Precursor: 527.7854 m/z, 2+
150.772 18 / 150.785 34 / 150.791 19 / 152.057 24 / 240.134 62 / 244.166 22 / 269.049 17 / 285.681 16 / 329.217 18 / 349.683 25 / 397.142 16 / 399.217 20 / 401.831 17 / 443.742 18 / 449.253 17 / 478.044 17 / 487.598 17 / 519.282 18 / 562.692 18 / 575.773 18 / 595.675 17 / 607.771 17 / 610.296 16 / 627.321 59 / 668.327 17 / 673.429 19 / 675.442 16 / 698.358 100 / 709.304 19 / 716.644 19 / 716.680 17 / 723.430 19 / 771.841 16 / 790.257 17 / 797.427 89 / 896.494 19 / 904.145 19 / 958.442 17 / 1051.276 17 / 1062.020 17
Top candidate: GTVVAVTHDR (confidence 90%)
Modifications: none | Chemical formula: C44H75N15O15 | Theoretical neutral mass: 1053.5567 Da | Precursor error: -0.4 ppm | Share of listed intensity explained: 40% | Bond coverage: 4 of 9 | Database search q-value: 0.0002 | Protein match: ABC transporter domain-containing protein (CHLRE_07g335400v5, A8JCJ9) | Taxon: Chlamydomonas reinhardtii | Neutral mass: 1053.556 Da
Fragment matches: y6 at 698.36, y7 at 797.43, b3-18 at 240.13, y5 at 627.32, y6^2+ at 349.68, y7^2+ at 399.22, y8 at 896.49, y5-17 at 610.30

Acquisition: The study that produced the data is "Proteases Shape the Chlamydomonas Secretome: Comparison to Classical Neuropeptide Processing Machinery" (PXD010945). Taxonomy: Chlamydomonas reinhardtii. Soluble secretome of mating Chlamydomonas reinhardtii gametes (plus and minus mixed) was analysed to find proteases and cleaved extracellular matrix proteins such as pherophorins. Proteins were fractionated by SDS-PAGE gel slices and identified by LC-MS/MS. Runs are replicate secretome preparations without a comparison between conditions. Experimental condition: material: soluble secretome of mating gametes; extract: SDS-PAGE gel slice, tryptic digest. Digestion protease: trypsin. MS used: Orbitrap Fusion.